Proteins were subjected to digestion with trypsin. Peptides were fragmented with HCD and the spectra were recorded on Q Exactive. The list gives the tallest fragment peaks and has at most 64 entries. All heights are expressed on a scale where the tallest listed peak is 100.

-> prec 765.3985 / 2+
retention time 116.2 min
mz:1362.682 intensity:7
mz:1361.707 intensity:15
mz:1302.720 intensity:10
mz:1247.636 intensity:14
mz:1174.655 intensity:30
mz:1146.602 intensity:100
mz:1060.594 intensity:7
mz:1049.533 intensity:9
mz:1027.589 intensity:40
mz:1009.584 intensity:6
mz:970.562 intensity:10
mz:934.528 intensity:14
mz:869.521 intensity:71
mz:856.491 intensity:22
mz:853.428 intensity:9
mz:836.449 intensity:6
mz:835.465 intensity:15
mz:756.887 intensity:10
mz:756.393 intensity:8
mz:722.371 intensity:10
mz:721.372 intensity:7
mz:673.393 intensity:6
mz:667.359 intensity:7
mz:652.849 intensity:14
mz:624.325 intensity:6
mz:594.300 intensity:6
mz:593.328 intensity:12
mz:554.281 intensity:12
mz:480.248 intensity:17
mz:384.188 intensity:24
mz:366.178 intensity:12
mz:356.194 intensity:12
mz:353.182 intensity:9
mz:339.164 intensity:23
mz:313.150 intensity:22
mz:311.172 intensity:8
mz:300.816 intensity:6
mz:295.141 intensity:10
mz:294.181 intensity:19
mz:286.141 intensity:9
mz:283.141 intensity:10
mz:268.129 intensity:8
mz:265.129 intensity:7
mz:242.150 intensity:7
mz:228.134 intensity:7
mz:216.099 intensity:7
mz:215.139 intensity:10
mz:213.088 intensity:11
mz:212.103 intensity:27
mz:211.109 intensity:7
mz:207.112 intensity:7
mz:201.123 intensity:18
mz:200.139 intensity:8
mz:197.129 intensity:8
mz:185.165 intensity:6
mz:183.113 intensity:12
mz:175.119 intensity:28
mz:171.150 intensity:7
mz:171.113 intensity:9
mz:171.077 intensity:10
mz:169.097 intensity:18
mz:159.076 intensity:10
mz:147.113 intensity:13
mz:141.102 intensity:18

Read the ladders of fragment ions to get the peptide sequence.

Precursor record: m/z 765.3985 | charge 2+ | neutral mass 1528.782 Da.

y series, read from the C-terminus, beginning at water plus a proton (19.018):
y1 147.113: +128.095 = K
y2 294.181: +147.068 = F
y3 480.248: +186.067 = E(+57.02)
y4 593.328: +113.080 = L/I
y5 722.371: +129.043 = E
y6 835.465: +113.094 = L/I
y7 934.528: +99.063 = V
y9 1146.602: +212.074 = a gap that fits D + P (order open)
y10 1247.636: +101.034 = T
Between the last y ion and the whole peptide (MH+): 282.15 = an unassigned stretch

In the b series, reading runs from the N-terminus and begins at a proton (1.007):
b2 169.097: +168.090 = a gap that fits A + P (order open)
b3 283.141: +114.044 = N
b4 384.188: +101.047 = T

Putting the steps together: [168.090 Da]NT[212.074 Da]VLELE[+57.0215]FK. This is not a full sequence. Any L could be I.

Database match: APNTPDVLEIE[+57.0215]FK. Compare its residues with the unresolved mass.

The gap of 168.090 is AP, calculated 168.090.
The gap of 212.074 is PD, calculated 212.080.
The whole peptide comes to 1528.777 Da, against 1528.782 measured.

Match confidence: high
Marked peaks: 147.11 (y(1)), 294.18 (y(2)), 480.25 (y(3)), 593.33 (y(4)), 722.37 (y(5)), 835.47 (y(6)), 934.53 (y(7)), 1049.53 (y(8)), 1146.60 (y(9)), 1247.64 (y(10)), 624.33 (y(10) 2+), 1361.71 (y(11)), 169.10 (b(2)), 283.14 (b(3)), 384.19 (b(4)), 721.37 (y(12)-NH3 2+), 265.13 (b(3)-H2O), 366.18 (b(4)-H2O), 141.10 (a(2)), 356.19 (a(4)), 756.39 (prec-H2O 2+), 756.89 (prec-NH3 2+), 295.14 (int PNT-H2O), 313.15 (int PNT), 554.28 (int PDVLE)